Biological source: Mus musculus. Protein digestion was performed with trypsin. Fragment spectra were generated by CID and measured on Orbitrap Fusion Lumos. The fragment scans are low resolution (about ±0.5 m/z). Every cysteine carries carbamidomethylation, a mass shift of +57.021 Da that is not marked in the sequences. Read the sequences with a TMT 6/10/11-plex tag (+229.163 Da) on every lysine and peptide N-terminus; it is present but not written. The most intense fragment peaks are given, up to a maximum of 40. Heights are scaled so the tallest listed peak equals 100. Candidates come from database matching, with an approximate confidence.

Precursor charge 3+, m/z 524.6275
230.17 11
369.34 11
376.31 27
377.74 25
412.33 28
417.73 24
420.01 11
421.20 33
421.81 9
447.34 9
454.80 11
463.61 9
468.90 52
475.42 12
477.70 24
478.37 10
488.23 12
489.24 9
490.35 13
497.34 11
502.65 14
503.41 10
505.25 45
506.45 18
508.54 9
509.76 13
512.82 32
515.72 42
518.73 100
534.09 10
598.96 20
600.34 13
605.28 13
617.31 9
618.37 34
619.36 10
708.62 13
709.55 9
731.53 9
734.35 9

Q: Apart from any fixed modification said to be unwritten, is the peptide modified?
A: No reportable modification.

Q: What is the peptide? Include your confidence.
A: EEEHSLLEK
Probability correct: 99%

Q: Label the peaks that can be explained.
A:
376.31,y1
505.25,y2
618.37,y3
731.53,y4
488.23,b2
617.31,b3
377.74,b4^2+
421.20,b5^2+
477.70,b6^2+
412.33,b5-H2O^2+
468.90,b6-H2O^2+
518.73,precursor-H2O^3+
506.45,y2 M+1
619.36,y3 M+1

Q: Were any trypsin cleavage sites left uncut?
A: The peptide contains none.